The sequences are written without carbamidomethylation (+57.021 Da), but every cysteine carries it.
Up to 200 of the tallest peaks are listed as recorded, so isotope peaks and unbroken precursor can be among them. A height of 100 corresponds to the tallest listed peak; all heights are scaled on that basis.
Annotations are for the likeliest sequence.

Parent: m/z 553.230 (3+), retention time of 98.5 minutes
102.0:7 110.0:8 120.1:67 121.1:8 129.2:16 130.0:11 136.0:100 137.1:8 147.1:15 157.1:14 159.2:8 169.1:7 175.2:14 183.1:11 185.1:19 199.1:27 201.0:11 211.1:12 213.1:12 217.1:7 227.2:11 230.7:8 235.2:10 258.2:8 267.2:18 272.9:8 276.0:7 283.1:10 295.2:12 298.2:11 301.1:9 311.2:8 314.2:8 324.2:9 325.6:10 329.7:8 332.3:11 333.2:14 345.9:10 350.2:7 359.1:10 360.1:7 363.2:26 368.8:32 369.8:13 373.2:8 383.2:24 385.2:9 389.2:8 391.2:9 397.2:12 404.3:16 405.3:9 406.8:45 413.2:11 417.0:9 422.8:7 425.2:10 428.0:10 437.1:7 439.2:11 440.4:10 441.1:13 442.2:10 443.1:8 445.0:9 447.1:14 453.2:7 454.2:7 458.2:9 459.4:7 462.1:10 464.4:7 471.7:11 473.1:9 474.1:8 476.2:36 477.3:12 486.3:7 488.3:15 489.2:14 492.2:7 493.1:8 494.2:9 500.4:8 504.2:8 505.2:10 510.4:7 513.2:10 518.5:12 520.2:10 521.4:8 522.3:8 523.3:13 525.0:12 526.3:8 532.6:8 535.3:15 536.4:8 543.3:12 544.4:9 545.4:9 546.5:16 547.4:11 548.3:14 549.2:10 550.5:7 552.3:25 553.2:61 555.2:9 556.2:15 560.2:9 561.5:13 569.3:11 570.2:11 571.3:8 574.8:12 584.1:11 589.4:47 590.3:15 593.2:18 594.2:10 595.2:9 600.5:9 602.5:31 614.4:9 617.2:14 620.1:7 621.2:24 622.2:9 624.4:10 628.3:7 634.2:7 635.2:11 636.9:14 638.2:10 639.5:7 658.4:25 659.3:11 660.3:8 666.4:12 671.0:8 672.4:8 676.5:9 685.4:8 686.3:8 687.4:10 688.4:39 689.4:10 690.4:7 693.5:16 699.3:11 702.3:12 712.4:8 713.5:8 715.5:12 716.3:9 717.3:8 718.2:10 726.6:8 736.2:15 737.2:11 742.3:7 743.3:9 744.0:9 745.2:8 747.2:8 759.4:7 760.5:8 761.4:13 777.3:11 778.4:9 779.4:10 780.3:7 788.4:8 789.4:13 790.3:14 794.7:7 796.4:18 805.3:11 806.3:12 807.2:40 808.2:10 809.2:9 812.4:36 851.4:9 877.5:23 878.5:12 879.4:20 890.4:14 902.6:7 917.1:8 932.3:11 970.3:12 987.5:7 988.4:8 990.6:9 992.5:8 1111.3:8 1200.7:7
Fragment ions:
y1 +K: 147.1
y4 +EEA: 476.2
y5 +I: 589.4
y6++ +F: 368.8
y7 +D: 851.4
y10++ +CEE: 635.2
b3 +EGA: 258.2
b4 +M: 389.2
b7 +CEE: 807.2
b7++: 404.3
b9++ +DF: 535.3
b2-H2O: 169.1
a1: 102.0
y6 or y12++: 736.2
F immonium: 120.1
y4 M+1: 477.3
y5 M+1: 590.3
b7 M+1: 808.2
Putative IDs:
1) EGAMCEEDFIEEAK, probability 98%
Molecular formula: C68H104N16O28S2; Calculated monoisotopic mass: 1656.6647 Da; Explained intensity: 15%; Bond coverage: 7 of 13; Protein: Tyrosine-protein kinase Tec (TEC, P42680); Order not fixed by the main ion series: E1-A3, C5-E7, E11-A13

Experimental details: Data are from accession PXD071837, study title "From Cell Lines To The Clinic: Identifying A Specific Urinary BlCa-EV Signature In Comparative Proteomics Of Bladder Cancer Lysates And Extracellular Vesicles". organism=Homo sapiens. Proteins were digested with trypsin. Spectra were acquired by HCD fragmentation; the instrument was Orbitrap Eclipse. Fragment tolerance: 0.5 m/z.